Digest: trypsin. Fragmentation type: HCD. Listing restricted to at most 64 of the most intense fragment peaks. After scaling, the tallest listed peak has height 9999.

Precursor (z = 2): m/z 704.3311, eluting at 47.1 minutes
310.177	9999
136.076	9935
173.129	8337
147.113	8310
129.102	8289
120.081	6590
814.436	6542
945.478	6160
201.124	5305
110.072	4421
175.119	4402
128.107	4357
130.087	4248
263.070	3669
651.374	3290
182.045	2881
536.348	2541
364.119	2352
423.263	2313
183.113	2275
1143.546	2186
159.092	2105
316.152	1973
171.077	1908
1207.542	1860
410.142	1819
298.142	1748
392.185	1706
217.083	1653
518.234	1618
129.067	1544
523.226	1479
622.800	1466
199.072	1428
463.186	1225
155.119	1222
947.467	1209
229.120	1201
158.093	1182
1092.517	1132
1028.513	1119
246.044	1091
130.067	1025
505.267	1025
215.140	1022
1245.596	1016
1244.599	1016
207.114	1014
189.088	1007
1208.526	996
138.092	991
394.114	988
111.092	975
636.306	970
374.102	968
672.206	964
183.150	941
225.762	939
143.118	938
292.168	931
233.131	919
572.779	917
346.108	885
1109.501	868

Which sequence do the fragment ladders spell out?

The 2+ precursor at m/z 704.3311 corresponds to a neutral mass of 1406.648 Da.

y ladder from the C-terminus, baseline water + proton = 19.018:
y1 147.113: +128.095 = K
y2 310.177: +163.064 = Y
y3 423.263: +113.086 = L/I
y4 536.348: +113.085 = L/I
y5 651.374: +115.026 = D
y6 814.436: +163.062 = Y
y7 945.478: +131.042 = M
y8 1092.517: +147.039 = M(+15.99)
y9 1207.542: +115.025 = D
What is left from the last y ion to MH+: 200.11 = a gap, perhaps L/I + S, or T + V

b ladder (N-terminus first), start = proton (1.007):
b2 201.124: +200.117 = a gap, perhaps L/I + S, or T + V
b3 316.152: +115.028 = D
b4 463.186: +147.034 = M(+15.99)

Result: [200.117 Da]DM(ox)MYDLLYK, incomplete where a mass is shown. I and L are not distinguished.

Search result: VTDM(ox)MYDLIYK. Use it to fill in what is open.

200.117 = VT (calculated 200.116)
Its calculated mass is 1406.646 Da, and the precursor gives 1406.648.

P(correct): 0.99
Fragment annotation:
129.102,y1-H2O
130.087,y1-NH3
136.076,immonium Y
147.113,y1
173.129,a2
183.113,b2-H2O
189.088,internal TD-CO
199.072,internal TD-H2O
201.124,b2
217.083,internal TD
229.120,internal DL
263.070,internal DM(ox)
292.168,y2-H2O
298.142,b3-H2O
310.177,y2
316.152,b3
346.108,internal TDM(ox)-H2O
364.119,internal TDM(ox)
392.185,internal YDL
394.114,internal DM(ox)M
410.142,internal MYD
423.263,y3
463.186,b4
505.267,internal YDLI
523.226,internal MYDL
536.348,y4
651.374,y5
814.436,y6
945.478,y7
1028.513,y8-CH4SO
1092.517,y8
1143.546,y9-CH4SO
1207.542,y9
1244.599,y10-CH4SO
1245.596,y10-CH4SO 13C